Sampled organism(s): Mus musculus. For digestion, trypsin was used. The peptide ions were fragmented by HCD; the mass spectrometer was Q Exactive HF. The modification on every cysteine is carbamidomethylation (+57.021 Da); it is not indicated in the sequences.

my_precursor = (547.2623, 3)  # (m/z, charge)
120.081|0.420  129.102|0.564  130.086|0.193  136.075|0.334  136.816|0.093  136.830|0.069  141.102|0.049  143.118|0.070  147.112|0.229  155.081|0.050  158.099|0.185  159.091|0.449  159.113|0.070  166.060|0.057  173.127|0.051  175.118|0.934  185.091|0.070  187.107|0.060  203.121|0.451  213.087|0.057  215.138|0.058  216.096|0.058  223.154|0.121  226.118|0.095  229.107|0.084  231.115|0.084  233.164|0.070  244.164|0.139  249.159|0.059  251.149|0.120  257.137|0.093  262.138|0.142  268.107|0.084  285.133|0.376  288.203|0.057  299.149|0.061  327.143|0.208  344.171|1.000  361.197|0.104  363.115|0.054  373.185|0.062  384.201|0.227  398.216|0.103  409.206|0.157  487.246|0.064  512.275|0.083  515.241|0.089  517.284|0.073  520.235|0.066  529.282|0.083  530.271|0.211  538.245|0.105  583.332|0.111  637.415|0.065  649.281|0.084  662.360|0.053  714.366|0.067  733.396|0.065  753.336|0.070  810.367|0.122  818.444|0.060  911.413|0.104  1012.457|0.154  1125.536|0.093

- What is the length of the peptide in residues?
  14 amino acid residues.

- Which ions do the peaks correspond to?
  * 147.112 = y(1) +K
* 262.138 = y(2) +D
* 409.206 = y(3) +F
* 538.245 = y(4) +E
* 753.336 = y(6) +SQ
* 810.367 = y(7) +G
* 911.413 = y(8) +T
* 1012.457 = y(9) +T
* 1125.536 = y(10) +I
* 231.115 = b(2) +MV
* 515.241 = b(4) +FH
* 129.102 = y(1)-H2O
* 130.086 = y(1)-NH3
* 520.235 = y(4)-H2O
* 649.281 = y(5)-NH3
* 203.121 = a(2)
* 487.246 = a(4)
* 384.201 = internal-VFH
* 398.216 = internal-FHI
* 120.081 = F immonium

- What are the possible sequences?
  MVFHITTGSQEFDK
Estimated probability: 99%